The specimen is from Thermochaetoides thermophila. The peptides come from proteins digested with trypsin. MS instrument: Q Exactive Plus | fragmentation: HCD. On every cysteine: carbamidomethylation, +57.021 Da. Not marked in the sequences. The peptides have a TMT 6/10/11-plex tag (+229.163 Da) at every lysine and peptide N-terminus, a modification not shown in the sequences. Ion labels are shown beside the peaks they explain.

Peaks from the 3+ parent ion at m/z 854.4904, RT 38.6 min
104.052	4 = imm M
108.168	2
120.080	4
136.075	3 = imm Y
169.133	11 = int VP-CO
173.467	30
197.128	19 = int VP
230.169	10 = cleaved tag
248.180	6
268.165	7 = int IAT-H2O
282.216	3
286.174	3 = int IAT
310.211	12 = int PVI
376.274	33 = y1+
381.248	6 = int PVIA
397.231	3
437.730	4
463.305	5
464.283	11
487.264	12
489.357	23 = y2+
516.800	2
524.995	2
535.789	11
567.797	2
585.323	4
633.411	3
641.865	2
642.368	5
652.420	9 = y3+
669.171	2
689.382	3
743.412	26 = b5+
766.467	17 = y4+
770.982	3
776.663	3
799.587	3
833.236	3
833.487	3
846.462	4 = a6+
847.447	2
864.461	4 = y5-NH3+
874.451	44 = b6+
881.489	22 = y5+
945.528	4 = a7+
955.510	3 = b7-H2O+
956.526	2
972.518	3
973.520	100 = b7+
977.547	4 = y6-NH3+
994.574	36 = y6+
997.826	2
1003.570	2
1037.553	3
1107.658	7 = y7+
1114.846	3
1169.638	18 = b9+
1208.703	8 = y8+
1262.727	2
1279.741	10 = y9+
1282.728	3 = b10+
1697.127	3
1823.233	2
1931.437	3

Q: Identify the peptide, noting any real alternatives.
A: VVEADMVPVIATILDNYIK
Conf.: very strong, 99%